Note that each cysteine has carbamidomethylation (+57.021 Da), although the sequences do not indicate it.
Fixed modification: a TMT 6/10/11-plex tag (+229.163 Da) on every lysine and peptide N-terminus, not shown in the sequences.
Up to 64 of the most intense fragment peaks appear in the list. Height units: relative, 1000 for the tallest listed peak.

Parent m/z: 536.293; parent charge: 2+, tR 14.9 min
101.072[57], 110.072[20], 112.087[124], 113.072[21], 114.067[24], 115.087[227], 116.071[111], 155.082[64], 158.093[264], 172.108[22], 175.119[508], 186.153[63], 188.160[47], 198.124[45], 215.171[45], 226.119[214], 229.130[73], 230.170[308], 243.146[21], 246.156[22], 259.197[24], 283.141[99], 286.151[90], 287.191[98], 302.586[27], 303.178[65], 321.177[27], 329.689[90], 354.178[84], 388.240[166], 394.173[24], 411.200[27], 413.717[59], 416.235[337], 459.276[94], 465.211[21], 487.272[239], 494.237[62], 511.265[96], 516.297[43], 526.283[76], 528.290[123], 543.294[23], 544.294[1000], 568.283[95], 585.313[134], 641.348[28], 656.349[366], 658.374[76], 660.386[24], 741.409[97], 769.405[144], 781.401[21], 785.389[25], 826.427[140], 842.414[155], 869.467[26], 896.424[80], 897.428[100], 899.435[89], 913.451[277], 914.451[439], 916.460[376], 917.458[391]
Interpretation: GEAGPQGAR (99%)
Modified residues: only the fixed ones
Monoisotopic mass: 1070.5672 Da
Intensity explained: 64%
Bonds covered: 8 of 8
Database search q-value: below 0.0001
Protein: Collagen alpha-1(I) chain (Col1a1, P11087)
Residues: 342-350
Measured neutral mass: 1070.571 Da
Residues the ladder does not order: none
Annotation: y(1) at 175.12, y(2) at 246.16, y(3) at 303.18, y(5) at 528.29, y(6) at 585.31, y(7) at 656.35, y(8) at 785.39, b(1) at 287.19, b(2) at 416.24, b(3) at 487.27, b(4) at 544.29, b(5) at 641.35, b(6) at 769.41, b(7) at 826.43, y(1)-NH3 at 158.09, y(2)-NH3 at 229.13, y(3)-NH3 at 286.15, y(5)-NH3 at 511.27, y(6)-NH3 at 568.28, b(4)-H2O at 526.28, a(1) at 259.20, a(2) at 388.24, a(3) at 459.28, a(4) at 516.30, a(6) at 741.41, internal GP at 155.08, internal PQ-CO at 198.12, internal PQ at 226.12, internal GPQ at 283.14, internal AGPQ at 354.18, imm Q at 101.07, imm R-NH3 at 112.09, tag ion at 230.17

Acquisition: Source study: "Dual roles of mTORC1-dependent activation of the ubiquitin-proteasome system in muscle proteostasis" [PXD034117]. Sample species: Mus musculus. Experimental condition: material: skeletal muscle. The peptides come from proteins digested with trypsin. Spectra from Q Exactive HF.